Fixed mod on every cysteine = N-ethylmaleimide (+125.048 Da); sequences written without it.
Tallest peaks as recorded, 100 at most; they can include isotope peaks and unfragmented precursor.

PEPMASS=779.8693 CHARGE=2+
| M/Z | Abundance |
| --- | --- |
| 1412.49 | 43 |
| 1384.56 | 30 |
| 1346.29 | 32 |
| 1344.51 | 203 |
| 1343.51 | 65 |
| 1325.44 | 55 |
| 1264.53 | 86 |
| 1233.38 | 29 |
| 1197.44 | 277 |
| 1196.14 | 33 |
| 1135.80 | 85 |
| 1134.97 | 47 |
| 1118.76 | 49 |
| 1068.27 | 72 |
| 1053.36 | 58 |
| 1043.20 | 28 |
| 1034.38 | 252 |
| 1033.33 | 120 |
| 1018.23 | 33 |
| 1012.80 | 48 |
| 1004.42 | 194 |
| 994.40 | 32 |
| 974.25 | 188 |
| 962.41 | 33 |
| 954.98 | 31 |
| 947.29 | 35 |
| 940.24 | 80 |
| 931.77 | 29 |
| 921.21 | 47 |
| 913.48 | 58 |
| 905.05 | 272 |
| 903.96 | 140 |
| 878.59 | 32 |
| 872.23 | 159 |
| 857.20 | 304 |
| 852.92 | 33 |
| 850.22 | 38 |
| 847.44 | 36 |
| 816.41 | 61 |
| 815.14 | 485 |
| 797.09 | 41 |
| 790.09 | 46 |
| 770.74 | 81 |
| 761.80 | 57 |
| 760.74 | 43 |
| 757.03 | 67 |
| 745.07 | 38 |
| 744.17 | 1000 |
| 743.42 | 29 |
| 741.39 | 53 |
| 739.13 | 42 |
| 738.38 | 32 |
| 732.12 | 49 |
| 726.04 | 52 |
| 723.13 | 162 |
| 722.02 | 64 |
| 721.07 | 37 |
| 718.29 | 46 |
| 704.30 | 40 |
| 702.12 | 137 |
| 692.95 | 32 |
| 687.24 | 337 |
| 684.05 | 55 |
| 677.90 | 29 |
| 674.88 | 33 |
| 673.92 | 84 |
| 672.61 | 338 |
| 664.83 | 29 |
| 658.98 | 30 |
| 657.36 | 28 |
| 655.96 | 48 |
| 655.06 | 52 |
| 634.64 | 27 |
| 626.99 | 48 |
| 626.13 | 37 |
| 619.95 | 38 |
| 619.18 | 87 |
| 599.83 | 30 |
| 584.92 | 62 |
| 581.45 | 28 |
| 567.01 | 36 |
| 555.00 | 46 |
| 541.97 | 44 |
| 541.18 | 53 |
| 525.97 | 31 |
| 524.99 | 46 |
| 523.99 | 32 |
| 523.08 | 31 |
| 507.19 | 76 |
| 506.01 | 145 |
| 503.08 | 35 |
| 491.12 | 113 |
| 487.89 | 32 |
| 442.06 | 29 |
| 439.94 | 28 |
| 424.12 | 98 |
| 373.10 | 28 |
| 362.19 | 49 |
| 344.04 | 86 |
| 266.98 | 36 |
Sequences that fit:
- MYEMFLGPVEQSK (99%)
Modified residues: none
Precursor error: +2.1 ppm
Bonds covered: 10 of 12
Precursor neutral mass: 1557.724 Da
Stretches of unproven order: M1-Y2, P8-V9
Fragment annotation: 266.98 a2; 344.04 y3-H2O or y6²⁺; 362.19 y3; 424.12 b3; 491.12 y4; 555.00 b4; 684.05 b5-H2O; 687.24 y6; 702.12 b5; 744.17 y7; 745.07 y7+i; 770.74 precursor-H2O²⁺; 815.14 b6; 857.20 y8; 872.23 b7; 1004.42 y9; 1197.44 b10; 1264.53 y11; 1325.44 b11; 1412.49 b12

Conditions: Proteins were subjected to digestion with trypsin. Fragmentation was carried out by CID, with Orbitrap Fusion Lumos as the instrument. Low-resolution MS/MS; allow 0.5 m/z on fragment masses.